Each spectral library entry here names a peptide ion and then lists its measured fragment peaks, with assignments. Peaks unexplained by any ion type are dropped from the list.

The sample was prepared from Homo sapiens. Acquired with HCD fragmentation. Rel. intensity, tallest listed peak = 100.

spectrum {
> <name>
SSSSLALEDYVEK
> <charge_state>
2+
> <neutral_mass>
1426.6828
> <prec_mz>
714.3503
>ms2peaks
1079.566   17 y9
966.476   100 y8
895.444   53 y7
782.362   42 y6
653.312   30 y5
538.290   35 y4
515.247   7 b6-H2O
444.207   7 b5-H2O
375.223   22 y3
358.160   8 internal LED
331.125   27 b4-H2O
279.098   6 internal DY
276.155   19 y2
258.145   30 y2-H2O
244.093   25 b3-H2O
243.134   8 internal LE
215.138   6 internal LE-CO
201.123   15 internal SL
175.071   29 b2
157.061   19 b2-H2O
147.113   17 y1
147.077   15 a2
136.076   22 imm Y
129.103   8 y1-H2O
}
Reliability: high

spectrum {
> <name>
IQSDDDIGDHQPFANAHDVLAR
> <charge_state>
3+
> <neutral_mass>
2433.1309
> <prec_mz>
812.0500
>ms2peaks
1338.707   8 y12
1321.671   4 y12-NH3
1224.513   3 b11
1210.634   100 y11
1193.608   3 y11-NH3
1113.584   4 y10
1097.000   12 y20²⁺
966.514   21 y9
895.474   19 y8
781.428   14 y7
710.394   25 y6
657.235   3 b6-NH3
573.338   20 y5
458.310   51 y4
438.172   17 internal GDHQ
433.118   9 internal SDDD
359.239   12 y3
346.086   3 internal DDD
266.125   17 internal HQ
253.093   3 internal DH
242.150   41 b2
225.123   28 b2-NH3
175.119   14 y1
110.072   14 imm H
}
Reliability: high

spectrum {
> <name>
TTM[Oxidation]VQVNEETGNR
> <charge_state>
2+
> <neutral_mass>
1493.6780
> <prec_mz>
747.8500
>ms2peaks
1145.552   55 y10
1046.483   91 y9
1029.472   28 y9-NH3
918.427   100 y8
819.363   85 y7
705.316   25 y6
577.268   15 b5
576.279   11 y5
449.209   8 b4
447.235   14 y4
431.197   8 b4-H2O
350.139   28 b3
332.130   11 b3-H2O
185.093   5 b2-H2O
175.120   9 y1
}
Reliability: high

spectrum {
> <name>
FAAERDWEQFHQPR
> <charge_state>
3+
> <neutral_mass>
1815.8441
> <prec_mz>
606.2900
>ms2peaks
1281.578   13 b10 M+1
1280.578   12 b10
1133.497   17 b9
1005.444   29 b8
876.394   9 b7
835.897   28 y13²⁺ M+1
835.393   22 y13²⁺
812.418   20 y6
800.378   62 y12²⁺ M+1
799.877   46 y12²⁺
795.386   7 y6-NH3
791.865   10 y12-NH3²⁺ M+1
791.366   9 y12-NH3²⁺
709.321   9 b11²⁺
690.321   36 b6
684.358   45 y5
600.619   8 precursor-NH3³⁺
567.254   6 b9²⁺
564.274   16 y8²⁺
537.289   81 y4
400.230   50 y3
398.202   11 y6-NH3²⁺
382.221   7 y3-H2O
342.682   10 y5²⁺
272.172   57 y2
269.148   15 y4²⁺
219.113   38 b2
191.118   56 a2
175.119   11 y1
120.081   100 imm F
110.072   19 imm H
}
Reliability: high

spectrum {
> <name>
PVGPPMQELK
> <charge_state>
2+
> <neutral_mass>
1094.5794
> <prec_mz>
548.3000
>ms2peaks
998.532   12 y9
899.464   58 y8
842.444   17 y7
818.390   20 b8-H2O
745.394   17 y6
421.727   12 y7²⁺
260.197   10 y2
254.150   14 b3
197.128   35 b2
169.133   100 a2
155.081   8 internal GP
147.113   16 y1
130.086   9 y1-NH3
129.102   22 y1-H2O
127.087   8 internal GP-CO
104.053   7 imm M
102.055   19 imm E
}
Reliability: high